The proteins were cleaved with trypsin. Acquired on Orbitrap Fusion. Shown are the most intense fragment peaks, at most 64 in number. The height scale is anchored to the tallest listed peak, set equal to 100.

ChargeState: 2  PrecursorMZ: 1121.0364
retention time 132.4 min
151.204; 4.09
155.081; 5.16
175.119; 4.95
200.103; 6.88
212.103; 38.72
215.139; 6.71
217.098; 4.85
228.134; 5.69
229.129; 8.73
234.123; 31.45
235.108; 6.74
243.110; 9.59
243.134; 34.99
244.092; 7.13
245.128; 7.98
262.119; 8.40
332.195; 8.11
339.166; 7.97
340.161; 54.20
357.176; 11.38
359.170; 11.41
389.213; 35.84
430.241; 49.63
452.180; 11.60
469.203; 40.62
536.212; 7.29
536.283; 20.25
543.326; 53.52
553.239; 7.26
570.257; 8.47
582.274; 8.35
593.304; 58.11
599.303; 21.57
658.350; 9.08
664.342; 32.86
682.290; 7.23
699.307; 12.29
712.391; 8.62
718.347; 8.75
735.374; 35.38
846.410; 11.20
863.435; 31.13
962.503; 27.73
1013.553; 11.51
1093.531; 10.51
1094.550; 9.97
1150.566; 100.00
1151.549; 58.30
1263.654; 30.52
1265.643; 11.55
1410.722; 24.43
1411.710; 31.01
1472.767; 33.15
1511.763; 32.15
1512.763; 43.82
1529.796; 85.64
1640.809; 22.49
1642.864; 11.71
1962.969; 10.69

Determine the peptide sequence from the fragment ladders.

Precursor (2+) at m/z 1121.0364: neutral mass 2240.058 Da.

The y ladder begins at 19.018 (water plus a proton) and is read from the C-terminus:
y? 332.195: +313.177 = residues left unassigned
y? 389.213: +57.018 = G
y? 536.283: +147.070 = F
y? 593.304: +57.021 = G
y? 664.342: +71.038 = A
y? 735.374: +71.032 = A
y? 863.435: +128.061 = Q
y? 962.503: +99.068 = V
y? 1093.531: +131.028 = M
y? 1150.566: +57.035 = G
y? 1263.654: +113.088 = L/I
y? 1410.722: +147.068 = F
y? 1511.763: +101.041 = T
y? 1640.809: +129.046 = E
Remaining mass between the last y ion and MH+: 600.26 = residues left unassigned

b ladder, starting at 1.007 for a proton, read from the N-terminus:
b2 262.119: +261.112 = possibly F + N
b3 359.170: +97.051 = P

The complement of y 1640.809 lies 242.09 from b 359.170: possibly N + Q

These singly charged ions give only part of the sequence: [gap 261.112]P[gap 242.09]ETFLGMVQAAGFG[gap 313.177]. L stands for leucine or isoleucine, which have the same mass.

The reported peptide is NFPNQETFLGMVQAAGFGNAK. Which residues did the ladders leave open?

The gap of 261.112 is NF, calculated 261.111.
The gap of 242.09 is NQ, calculated 242.102.
The gap of 313.177 is NAK, calculated 313.175.
Total: 2240.068 Da calculated, 2240.058 Da from the precursor.

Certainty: secure, 99%
Matched peaks: 332.195 y3 | 389.213 y4 | 536.283 y5 | 593.304 y6 | 664.342 y7 | 735.374 y8 | 863.435 y9 | 962.503 y10 | 1093.531 y11 | 1150.566 y12 | 1263.654 y13 | 1410.722 y14 | 1511.763 y15 | 1640.809 y16 | 262.119 b2 | 359.170 b3 | 718.347 y8-NH3 | 846.410 y9-NH3 | 234.123 a2 | 200.103 int QA | 212.103 int PN | 228.134 int VQ | 243.110 int NQ | 245.128 int FP | 340.161 int PNQ | 469.203 int PNQE | 1512.763 y15 isotope